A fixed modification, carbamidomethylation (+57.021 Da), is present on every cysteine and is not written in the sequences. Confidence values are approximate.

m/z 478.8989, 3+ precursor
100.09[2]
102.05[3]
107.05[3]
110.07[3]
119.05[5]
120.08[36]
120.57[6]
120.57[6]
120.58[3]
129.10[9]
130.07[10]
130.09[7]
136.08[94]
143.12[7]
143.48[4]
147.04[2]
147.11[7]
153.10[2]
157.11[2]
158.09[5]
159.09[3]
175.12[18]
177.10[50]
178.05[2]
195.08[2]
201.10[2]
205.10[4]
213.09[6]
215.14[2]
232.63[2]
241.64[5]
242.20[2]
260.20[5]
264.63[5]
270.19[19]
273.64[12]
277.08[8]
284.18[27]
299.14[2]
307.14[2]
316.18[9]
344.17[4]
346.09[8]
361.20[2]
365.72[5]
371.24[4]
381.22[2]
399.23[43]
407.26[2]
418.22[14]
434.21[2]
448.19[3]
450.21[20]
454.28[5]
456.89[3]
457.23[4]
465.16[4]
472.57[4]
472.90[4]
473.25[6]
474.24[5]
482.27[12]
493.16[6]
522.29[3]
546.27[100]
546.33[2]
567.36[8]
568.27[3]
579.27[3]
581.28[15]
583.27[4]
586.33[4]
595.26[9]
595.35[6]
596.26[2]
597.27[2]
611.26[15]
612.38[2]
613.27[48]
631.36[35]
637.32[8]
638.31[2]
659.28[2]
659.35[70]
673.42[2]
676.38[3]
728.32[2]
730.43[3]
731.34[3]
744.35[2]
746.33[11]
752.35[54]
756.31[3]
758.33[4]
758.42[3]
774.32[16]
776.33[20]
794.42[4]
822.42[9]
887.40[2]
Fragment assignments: no ion series assigned
Putative peptide: no confident match
Precursor neutral mass: 1433.675 Da

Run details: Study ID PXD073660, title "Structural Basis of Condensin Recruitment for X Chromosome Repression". Material from Caenorhabditis elegans was analysed. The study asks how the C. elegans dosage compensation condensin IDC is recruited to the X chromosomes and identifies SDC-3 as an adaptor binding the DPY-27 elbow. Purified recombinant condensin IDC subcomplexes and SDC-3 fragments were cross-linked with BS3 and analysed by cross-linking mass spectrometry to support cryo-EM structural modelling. Sample conditions: treatment: BS3 cross-linking; dose: 0.5 mM BS3; extract: in-gel trypsin digest of cross-linked bands. Digestion enzyme: trypsin. Instrument for these spectra: Orbitrap Ascend.